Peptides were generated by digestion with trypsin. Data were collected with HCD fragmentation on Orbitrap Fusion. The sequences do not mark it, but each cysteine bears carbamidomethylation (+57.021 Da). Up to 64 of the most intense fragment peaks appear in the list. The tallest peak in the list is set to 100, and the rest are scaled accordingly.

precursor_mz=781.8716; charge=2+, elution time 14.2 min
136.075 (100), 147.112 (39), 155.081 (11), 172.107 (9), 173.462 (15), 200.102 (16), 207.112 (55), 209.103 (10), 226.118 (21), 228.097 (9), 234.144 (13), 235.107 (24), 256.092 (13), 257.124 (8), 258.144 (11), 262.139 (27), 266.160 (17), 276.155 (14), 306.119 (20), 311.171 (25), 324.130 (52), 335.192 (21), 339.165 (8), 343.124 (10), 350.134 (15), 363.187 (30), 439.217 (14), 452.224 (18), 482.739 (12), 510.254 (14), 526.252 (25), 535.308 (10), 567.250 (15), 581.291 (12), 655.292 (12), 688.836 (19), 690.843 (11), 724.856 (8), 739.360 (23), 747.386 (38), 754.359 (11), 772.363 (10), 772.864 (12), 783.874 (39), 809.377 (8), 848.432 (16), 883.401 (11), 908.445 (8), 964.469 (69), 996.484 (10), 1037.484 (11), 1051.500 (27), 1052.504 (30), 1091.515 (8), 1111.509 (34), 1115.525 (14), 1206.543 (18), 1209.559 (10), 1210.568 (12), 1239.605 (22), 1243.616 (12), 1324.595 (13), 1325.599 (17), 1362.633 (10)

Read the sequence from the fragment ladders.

Neutral precursor mass: 1561.729 Da, from m/z 781.8716 at charge 2+.

For the y series, read from the C-terminus and start from water plus a proton (19.018):
y1 147.112: +128.094 = K
y2 262.139: +115.027 = D
y3 363.187: +101.048 = T
y4 526.252: +163.065 = Y
y5 655.292: +129.040 = E
y6 754.359: +99.067 = V
y7 883.401: +129.042 = E
y8 996.484: +113.083 = L/I
y9 1111.509: +115.025 = D
y10 1239.605: +128.096 = K
How far from the last y ion to MH+? 323.13 = a gap that may be H + W (this step gives no order)

In the b series, reading runs from the N-terminus and begins at a proton (1.007):
b ion 324.130: +323.123 = a gap that may be H + W (this step gives no order)
b ion 452.224: +128.094 = K
b ion 567.250: +115.026 = D
b ion 809.377: +242.127 = a gap that may be E + L/I, or K + N (this step gives no order)
b ion 908.445: +99.068 = V
b ion 1037.484: +129.039 = E

These steps get as far as [323.123 Da]KDLEVEYTDK, leaving the gaps open. Each L may be isoleucine.

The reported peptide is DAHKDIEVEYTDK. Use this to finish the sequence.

DAH accounts for the 323.123 gap (calc. 323.123).
Whole peptide: calculated 1561.726 Da, measured 1561.729.

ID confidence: very strong
Fragment assignments:
| m/z | ion |
|---|---|
| 136.075 | imm Y |
| 324.130 | b3 |
| 147.112 | y1 |
| 1111.509 | y9 |
| 363.187 | y3 |
| 262.139 | y2 |
| 526.252 | y4 |
| 1239.605 | y10 |
| 306.119 | b3-H2O |
| 688.836 | y11^2 |
| 452.224 | b4 |
| 567.250 | b5 |
| 772.864 | p-H2O^2 |
| 655.292 | y5 |
| 883.401 | y7 |
| 1037.484 | b9 |
| 754.359 | y6 |
| 996.484 | y8 |
| 809.377 | b7 |
| 908.445 | b8 |